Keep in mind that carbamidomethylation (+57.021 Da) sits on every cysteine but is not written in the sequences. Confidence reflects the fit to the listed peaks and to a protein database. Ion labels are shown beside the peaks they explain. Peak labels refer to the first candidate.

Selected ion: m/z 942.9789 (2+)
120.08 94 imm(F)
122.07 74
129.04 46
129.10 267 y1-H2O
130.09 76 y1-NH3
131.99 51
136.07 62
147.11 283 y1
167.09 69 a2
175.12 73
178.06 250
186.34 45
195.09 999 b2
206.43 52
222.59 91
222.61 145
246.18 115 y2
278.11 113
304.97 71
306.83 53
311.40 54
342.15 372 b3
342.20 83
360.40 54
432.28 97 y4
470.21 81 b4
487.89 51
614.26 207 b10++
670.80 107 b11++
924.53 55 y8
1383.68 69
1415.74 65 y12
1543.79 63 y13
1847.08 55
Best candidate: GHFQNTEFHELISVVK
Probability correct: 99%
PTMs: none; Formula: C86H129N23O25; Calculated monoisotopic mass: 1883.9530 Da; Intensity explained: 66%; Bonds covered: 9 of 15; Source protein: Serine hydrolase RBBP9 (Rbbp9, O88851); Position in protein: 164-179; Organism: Mus musculus; Observed mass: 1883.943 Da; Stretches of unproven order: G1-H2, N5-F8, H9-E10, S13-V14

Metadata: Organism of origin: Mus musculus. The sample: material: male germ cells; fraction: fraction 3. Digest: trypsin. The instrument was Q Exactive HF, and the fragmentation method was HCD.